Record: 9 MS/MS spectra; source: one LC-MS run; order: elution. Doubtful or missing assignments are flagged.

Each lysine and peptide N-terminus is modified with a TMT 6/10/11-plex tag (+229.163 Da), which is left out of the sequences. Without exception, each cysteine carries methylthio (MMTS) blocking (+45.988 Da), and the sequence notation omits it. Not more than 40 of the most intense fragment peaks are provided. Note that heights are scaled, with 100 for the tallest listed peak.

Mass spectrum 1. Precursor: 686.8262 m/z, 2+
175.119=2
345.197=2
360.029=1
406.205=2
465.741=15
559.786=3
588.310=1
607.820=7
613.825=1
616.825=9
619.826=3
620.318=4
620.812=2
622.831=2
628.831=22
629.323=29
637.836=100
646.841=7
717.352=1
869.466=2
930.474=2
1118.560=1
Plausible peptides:
- DGRELS(+79.97)SGSR (confidence 95%)
Mods: phosphorylation on S6 | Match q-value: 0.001 | Species: Mus musculus | Stretches of unproven order: G2-S6, S7-S9
Assignments: 637.836: precursor-H3PO4++, 465.741: y9-H3PO4++, 345.197: b1, 175.119: y1, 406.205: y4, 930.474: y9-H3PO4, 869.466: b6-H3PO4, 588.310: y6-H3PO4, 717.352: y7-H3PO4

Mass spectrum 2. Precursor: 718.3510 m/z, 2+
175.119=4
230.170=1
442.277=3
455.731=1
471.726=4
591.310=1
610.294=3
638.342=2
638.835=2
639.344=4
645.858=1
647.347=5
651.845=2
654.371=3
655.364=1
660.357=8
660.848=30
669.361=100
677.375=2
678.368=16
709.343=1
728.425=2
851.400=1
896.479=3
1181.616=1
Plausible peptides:
- TRTAS(+79.97)GYGGTR (confidence 55%)
- TRT(+79.97)ASGYGGTR (confidence 25%)
- T(+79.97)RTASGYGGTR (confidence 5%)
Species: Mus musculus
Assignments, taking the likeliest candidate: 669.361: precursor-H3PO4++, 175.119: y1, 610.294: y6, 728.425: b5-H3PO4, 851.400: y9-H3PO4, 230.170: tag ion, 709.343: precursor-H2O++

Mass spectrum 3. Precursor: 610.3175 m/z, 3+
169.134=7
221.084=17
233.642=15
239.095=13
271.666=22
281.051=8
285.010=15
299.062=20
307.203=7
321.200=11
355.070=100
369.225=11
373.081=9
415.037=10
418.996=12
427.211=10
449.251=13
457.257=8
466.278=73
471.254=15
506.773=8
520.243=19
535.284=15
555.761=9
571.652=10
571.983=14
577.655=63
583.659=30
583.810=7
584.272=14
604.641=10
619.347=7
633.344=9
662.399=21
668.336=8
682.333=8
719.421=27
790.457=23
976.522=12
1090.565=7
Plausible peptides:
- RSS(+79.97)VNGEAGPVPPPR (confidence 55%)
- RS(+79.97)SVNGEAGPVPPPR (confidence 35%)
Species: Mus musculus
Assignments, taking the likeliest candidate: 466.278: y4, 577.655: precursor-H3PO4+++, 719.421: y7, 790.457: y8, 271.666: b3-H3PO4++, 662.399: y6, 520.243: b7++, 233.642: y4++, 471.254: b7-H3PO4++, 535.284: b9-H3PO4++, 584.272: b9++, 449.251: y4-NH3, 976.522: y10, 369.225: y3, 321.200: b4-H3PO4++, 427.211: b5++, 604.641: precursor-NH3+++, 633.344: b11-H3PO4++, 555.761: b8++, 506.773: b8-H3PO4++, 682.333: b11++, 1090.565: y11, 583.810: b10-H3PO4++

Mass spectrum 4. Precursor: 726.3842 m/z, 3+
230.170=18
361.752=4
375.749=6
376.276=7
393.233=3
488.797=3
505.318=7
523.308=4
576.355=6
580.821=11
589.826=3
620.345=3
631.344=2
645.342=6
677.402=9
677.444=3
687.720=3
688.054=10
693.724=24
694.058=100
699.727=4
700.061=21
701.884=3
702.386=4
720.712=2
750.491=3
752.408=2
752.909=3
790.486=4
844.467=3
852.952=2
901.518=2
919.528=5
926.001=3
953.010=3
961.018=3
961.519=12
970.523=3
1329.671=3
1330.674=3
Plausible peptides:
- YKPES(+79.97)DELTAEK (confidence 99%)
Mods: phosphorylation on S5 | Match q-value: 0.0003 | Species: Mus musculus | Stretches of unproven order: P3-E4, S5-D6
Assignments: 693.724: precursor-H3PO4+++, 230.170: tag ion, 580.821: b6-H3PO4++, 677.402: y4, 376.276: y1, 505.318: y2, 576.355: y3, 375.749: b2++, 645.342: b7-H3PO4++, 919.528: y6, 523.308: b5-H3PO4++, 702.386: b8-H3PO4++ iso1, 790.486: y5, 488.797: b4++, 1330.674: y10-H3PO4 iso1, 750.491: b2, 701.884: b8-H3PO4++, 1329.671: y10-H3PO4, 393.233: b1, 752.909: b9-H3PO4++ iso1, 720.712: precursor-NH3+++, 752.408: b9-H3PO4++, 901.518: y6-H2O

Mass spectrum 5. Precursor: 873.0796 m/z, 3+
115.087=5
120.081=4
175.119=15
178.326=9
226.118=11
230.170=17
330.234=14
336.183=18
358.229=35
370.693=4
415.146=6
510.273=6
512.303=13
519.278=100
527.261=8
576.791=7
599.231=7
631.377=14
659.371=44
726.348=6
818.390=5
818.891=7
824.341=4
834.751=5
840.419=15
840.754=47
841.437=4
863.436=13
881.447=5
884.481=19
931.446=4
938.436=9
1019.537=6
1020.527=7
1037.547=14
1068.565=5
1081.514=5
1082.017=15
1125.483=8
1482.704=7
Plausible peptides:
- QPGFPQPSPSDDPSLS(+79.97)PRQDR (confidence 95%)
- QPGFPQPSPSDDPS(+79.97)LSPRQDR (confidence 5%)
Mods: phosphorylation on S16 | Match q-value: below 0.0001 | Species: Mus musculus | Stretches of unproven order: P2-G3, P5-Q6, P7-S8, P9-D12, P13-S16, P17-D20
Assignments, taking the likeliest candidate: 519.278: y9-H3PO4++, 659.371: b4, 358.229: b1, 884.481: b6, 336.183: y5++, 230.170: tag ion, 175.119: y1, 840.419: precursor-H3PO4+++, 330.234: a1, 1037.547: y9-H3PO4, 631.377: a4, 512.303: b3, 226.118: int(PQ), 527.261: int(PGFPQ), 818.891: y15-H3PO4++ iso1, 1482.704: b12, 599.231: int(PSPSDD), 576.791: y10-H3PO4++, 415.146: int(PSDD), 726.348: y13-H3PO4++, 818.390: y15-H3PO4++, 1081.514: y20-H3PO4++, 1068.565: b8, 370.693: y6-H3PO4++, 120.081: imm. F

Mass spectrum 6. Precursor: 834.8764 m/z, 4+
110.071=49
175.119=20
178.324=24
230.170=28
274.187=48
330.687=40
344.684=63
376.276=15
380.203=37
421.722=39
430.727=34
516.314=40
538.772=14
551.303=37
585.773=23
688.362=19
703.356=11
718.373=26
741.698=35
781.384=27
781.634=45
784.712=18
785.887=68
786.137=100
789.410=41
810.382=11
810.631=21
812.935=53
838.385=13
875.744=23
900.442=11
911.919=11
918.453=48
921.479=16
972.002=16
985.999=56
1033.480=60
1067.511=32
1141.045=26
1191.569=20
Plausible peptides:
- FSSHATFS(+79.97)LSGRS(+79.97)PSVEHDEASDLEVR (confidence 25%)
- FSSHAT(+79.97)FSLSGRS(+79.97)PSVEHDEASDLEVR (confidence 15%)
- FSSHATFS(+79.97)LS(+79.97)GRSPSVEHDEASDLEVR (confidence 15%)
- FSSHATFS(+79.97)LSGRSPS(+79.97)VEHDEASDLEVR (confidence 10%)
Assignments, taking the likeliest candidate: 344.684: b4++, 1033.480: y9, 110.071: imm. H, 918.453: y8, 274.187: y2, 789.410: y7, 516.314: y4, 421.722: b6-H2O++, 380.203: b5++, 551.303: b3, 430.727: b6++, 230.170: tag ion, 718.373: y6, 585.773: y10++, 810.631: precursor-H3PO4++++ iso1, 175.119: y1, 688.362: b4, 538.772: b8-H3PO4++, 810.382: precursor-H3PO4++++, 900.442: y8-H2O

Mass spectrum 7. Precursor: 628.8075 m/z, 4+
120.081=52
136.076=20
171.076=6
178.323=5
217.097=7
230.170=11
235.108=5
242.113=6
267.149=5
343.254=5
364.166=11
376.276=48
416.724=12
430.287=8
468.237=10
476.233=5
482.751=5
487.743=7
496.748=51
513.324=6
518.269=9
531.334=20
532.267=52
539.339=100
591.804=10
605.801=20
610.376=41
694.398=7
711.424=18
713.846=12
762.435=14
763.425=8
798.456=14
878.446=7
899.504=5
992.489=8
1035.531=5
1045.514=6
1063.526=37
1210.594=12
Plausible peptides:
- LSTYS(+79.97)DGGAFFSATSTAYK (confidence 99%)
Mods: phosphorylation on S5 | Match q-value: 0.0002 | Stretches of unproven order: S5-A13
Assignments: 539.339: y2, 120.081: imm. F, 376.276: y1, 610.376: y3, 1063.526: b9-H3PO4, 136.076: imm. Y, 531.334: b3, 711.424: y4, 798.456: y5, 1210.594: b10-H3PO4, 230.170: tag ion, 992.489: b8-H3PO4, 430.287: b2, 763.425: b5-H3PO4, 878.446: b6-H3PO4, 217.097: int(FS-H2O), 694.398: b4, 513.324: b3-H2O, 235.108: int(FS), 899.504: y6, 343.254: b1

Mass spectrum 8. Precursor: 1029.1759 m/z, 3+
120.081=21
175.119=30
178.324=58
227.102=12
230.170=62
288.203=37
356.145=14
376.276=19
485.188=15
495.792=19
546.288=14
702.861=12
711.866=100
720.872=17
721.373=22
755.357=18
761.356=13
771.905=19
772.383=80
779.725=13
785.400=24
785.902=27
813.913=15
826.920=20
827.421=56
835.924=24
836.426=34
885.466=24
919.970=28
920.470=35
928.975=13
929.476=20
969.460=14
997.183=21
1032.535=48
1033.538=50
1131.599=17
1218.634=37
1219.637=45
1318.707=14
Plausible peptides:
- NKYGS(+79.97)ETSDFTVSVFIPEEELR (confidence 90%)
- NKYGSETS(+79.97)DFTVSVFIPEEELR (confidence 5%)
Mods: phosphorylation on S5 | Species: Mus musculus | Stretches of unproven order: N1-V12, P17-E18
Assignments, taking the likeliest candidate: 711.866: b9-H3PO4++, 772.383: y6, 230.170: tag ion, 1033.538: y8 iso1, 1032.535: y8, 1219.637: y10 iso1, 1218.634: y10, 288.203: y2, 836.426: b11-H3PO4++ iso1, 175.119: y1, 785.902: b10-H3PO4++ iso1, 835.924: b11-H3PO4++, 885.466: y7, 785.400: b10-H3PO4++, 120.081: imm. F, 929.476: b13-H3PO4++ iso1, 495.792: b5-H3PO4++, 755.357: y6-NH3, 1131.599: y9, 485.188: int(PEEE), 546.288: y4, 356.145: int(PEE), 928.975: b13-H3PO4++, 227.102: int(PE)

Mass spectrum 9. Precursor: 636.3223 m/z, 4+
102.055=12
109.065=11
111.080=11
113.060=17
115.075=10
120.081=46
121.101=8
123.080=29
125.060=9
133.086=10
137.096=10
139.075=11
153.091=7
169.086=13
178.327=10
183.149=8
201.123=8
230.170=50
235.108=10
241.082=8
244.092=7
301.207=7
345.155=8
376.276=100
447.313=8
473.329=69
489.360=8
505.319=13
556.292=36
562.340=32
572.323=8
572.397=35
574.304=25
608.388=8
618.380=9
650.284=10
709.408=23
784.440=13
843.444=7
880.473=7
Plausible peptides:
- EASGPINFT(+79.97)VFLTM(+15.99)FGEK (confidence 65%)
- EASGPINFTVFLT(+79.97)M(+15.99)FGEK (confidence 25%)
Assignments, taking the likeliest candidate: 376.276: y1, 230.170: tag ion, 120.081: imm. F, 556.292: b4-H2O, 562.340: y3, 574.304: b4, 709.408: y4, 505.319: y2, 784.440: b6, 102.055: imm. E, 880.473: b7-H2O

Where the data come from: The analysed material came from Mus musculus. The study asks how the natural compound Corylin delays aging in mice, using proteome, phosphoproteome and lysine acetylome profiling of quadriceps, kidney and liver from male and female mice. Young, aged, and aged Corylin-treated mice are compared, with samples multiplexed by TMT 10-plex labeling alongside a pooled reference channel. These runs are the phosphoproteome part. Tissue proteins extracted, trypsin digested, TMT 10-plex labeled and pooled; acetyl-lysine immunoaffinity enrichment, then TiO2 phosphopeptide enrichment of flow-through; 2D nanoLC-MS/MS on Dionex UltiMate 3000 with Orbitrap Fusion Lumos, MS2 quantification. Sample details: strain: C57BL/6J; material: quadriceps muscle; extract: TiO2 phosphopeptide enrichment (acetyl-lysine flow-through); sex: male; mixed groups: young, aged, aged + Corylin, pooled reference. The proteins had been digested by trypsin. Data acquired on Orbitrap Fusion Lumos.